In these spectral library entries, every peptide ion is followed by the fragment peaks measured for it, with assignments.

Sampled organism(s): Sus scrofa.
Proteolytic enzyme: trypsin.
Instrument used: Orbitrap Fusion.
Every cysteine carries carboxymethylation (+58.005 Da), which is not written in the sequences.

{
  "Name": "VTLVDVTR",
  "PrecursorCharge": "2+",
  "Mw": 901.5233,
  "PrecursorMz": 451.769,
  "mz": [102.055, 110.071, 111.092, 120.081, 128.107, 129.102, 130.086, 136.076, 138.091, 143.118, 144.102, 147.113, 155.118, 158.092, 159.113, 171.113, 171.149, 173.128, 173.499, 173.507, 175.119, 179.037, 183.113, 185.165, 187.107, 187.144, 197.128, 201.123, 213.160, 215.139, 251.176, 254.151, 259.141, 276.167, 288.203, 296.197, 296.233, 313.151, 314.208, 328.189, 330.177, 351.711, 357.205, 358.210, 375.236, 377.161, 391.155, 392.725, 442.764, 473.236, 474.263, 490.263, 530.294, 531.297, 589.332, 629.362, 630.363, 702.416, 730.410, 731.414, 785.447, 802.449, 803.462, 813.448],
  "intensity": [20, 39, 16, 50, 228, 42, 23, 41, 38, 57, 16, 34, 46, 17, 19, 36, 30, 504, 50, 40, 133, 29, 155, 185, 19, 185, 25, 316, 52, 73, 16, 21, 50, 56, 19, 262, 18, 17, 26, 31, 23, 22, 17, 19, 314, 19, 30, 28, 29, 27, 17, 679, 72, 105, 819, 17, 33, 999, 28, 70, 32, 32, 303, 41],
  "ann": ["", "", "", "", "", "", "", "", "", "", "", "", "", "y1-NH3", "", "", "", "a2", "", "", "y1", "", "b2-H2O", "LV-CO internal", "", "TL-CO internal", "TL-H2O internal", "b2", "LV internal", "TL internal", "", "", "y2-NH3", "y2", "", "b3-H2O", "", "", "b3", "LVD internal", "", "y6++", "", "y3-NH3", "y3", "", "", "", "precursor-H2O++", "y4-NH3", "", "y4", "", "", "y5", "", "", "y6", "", "", "y7-H2O", "", "y7", ""]
}
Match confidence: very strong, 99%

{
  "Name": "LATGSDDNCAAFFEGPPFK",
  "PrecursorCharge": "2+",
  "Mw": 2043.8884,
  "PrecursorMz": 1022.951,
  "mz": [173.459, 173.472, 173.506, 175.118, 179.187, 279.815, 347.063, 369.141, 476.160, 482.060, 482.129, 488.291, 545.312, 660.292, 674.359, 821.426, 844.281, 952.419, 953.404, 968.495, 1013.956, 1014.435, 1039.533, 1110.573, 1239.624, 1271.594, 1385.622, 1386.598, 1390.394, 1601.833, 1615.679, 1721.885],
  "intensity": [72, 999, 70, 14, 13, 14, 17, 24, 14, 25, 17, 47, 54, 19, 22, 51, 21, 20, 18, 52, 22, 27, 47, 43, 28, 30, 32, 19, 16, 15, 27, 16],
  "ann": ["", "", "", "", "", "", "", "", "", "", "", "y4", "y5", "b7", "y6", "y7", "", "", "", "y8", "precursor-H2O++", "precursor-NH3++", "y9", "y10", "", "y11", "y12", "", "", "", "y14", ""]
}
Match confidence: very strong, 99%

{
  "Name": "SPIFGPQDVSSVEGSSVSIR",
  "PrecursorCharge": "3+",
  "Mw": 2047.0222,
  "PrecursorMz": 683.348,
  "mz": [159.113, 173.130, 173.460, 173.472, 173.506, 175.120, 199.182, 201.124, 227.177, 240.099, 258.110, 335.596, 353.186, 375.237, 410.207, 474.308, 518.197, 563.299, 573.266, 630.342, 636.370, 637.366, 648.372, 651.437, 662.363, 705.394, 727.380, 734.432, 734.929, 762.948, 763.438, 773.381, 775.453, 797.400, 797.916, 798.404, 806.435, 806.963, 816.431, 834.439, 842.412, 846.401, 846.930, 847.436, 857.412, 881.456, 882.456, 897.456, 910.968, 911.136, 933.505, 938.515, 941.476, 967.510, 995.537, 1002.548, 1010.488, 1014.500, 1097.536, 1107.573, 1108.616, 1124.646, 1271.692, 1272.717],
  "intensity": [81, 40, 78, 999, 71, 93, 203, 61, 39, 75, 62, 39, 40, 72, 74, 44, 35, 41, 52, 41, 40, 47, 44, 44, 126, 339, 42, 48, 64, 38, 59, 35, 167, 47, 38, 55, 42, 56, 68, 263, 143, 40, 52, 71, 47, 36, 40, 39, 639, 38, 53, 67, 58, 113, 213, 51, 49, 34, 117, 45, 183, 44, 47, 58],
  "ann": ["", "", "", "", "", "y1", "", "", "", "", "", "", "", "y3", "", "y4", "", "", "", "", "", "", "y6", "", "", "y7", "b7", "", "", "", "", "", "", "", "", "", "", "", "y8-H2O", "y8", "b8", "", "", "", "", "", "", "", "", "", "y9", "", "b9", "", "", "", "b10-H2O", "", "b11-H2O", "y11", "", "", "", ""]
}
Match confidence: very strong, 98%

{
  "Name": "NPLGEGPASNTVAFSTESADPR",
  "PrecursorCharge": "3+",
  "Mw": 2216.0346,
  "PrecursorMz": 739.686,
  "mz": [173.460, 173.472, 175.118, 201.124, 212.102, 240.099, 272.172, 308.160, 325.187, 368.158, 387.200, 501.734, 510.741, 519.748, 545.269, 555.201, 560.276, 568.275, 569.282, 596.285, 604.801, 620.805, 674.313, 696.311, 714.317, 722.349, 734.047, 736.366, 775.358, 795.355, 804.372, 805.387, 809.350, 823.399, 826.366, 837.380, 862.391, 882.439, 918.493, 919.457, 924.455, 937.443, 938.433, 970.501, 971.504, 973.455, 978.435, 989.437, 994.487, 1009.461, 1020.480, 1038.491, 1047.527, 1057.522, 1062.476, 1080.498, 1112.475, 1119.543, 1120.529, 1137.559, 1179.555, 1180.584, 1191.573, 1208.590],
  "intensity": [42, 481, 57, 24, 37, 34, 999, 29, 56, 50, 25, 25, 231, 180, 97, 30, 128, 38, 75, 27, 52, 36, 81, 25, 26, 34, 32, 68, 130, 24, 29, 46, 26, 40, 48, 101, 220, 26, 68, 26, 25, 79, 107, 25, 30, 25, 27, 34, 70, 215, 194, 169, 30, 42, 37, 317, 56, 34, 38, 63, 50, 26, 34, 106],
  "ann": ["", "", "y1", "TV internal", "b2", "", "y2", "b3-NH3", "b3", "", "y3", "", "", "", "y5", "", "", "b6", "", "", "", "", "y6", "", "", "", "", "b8", "y7", "", "", "b9-H2O", "", "b9", "", "", "y8", "", "", "", "", "b10", "y19-NH3++", "", "", "", "", "", "y20-H2O++", "y9", "b11-H2O", "b11", "", "", "y10-H2O", "y10", "", "b12-H2O", "b12-NH3", "b12", "y11", "", "b13-NH3", "b13"]
}
Match confidence: strong, 95%
Also possible: PNLGEGPASNTVAFSTESADPR (very weak, 5%)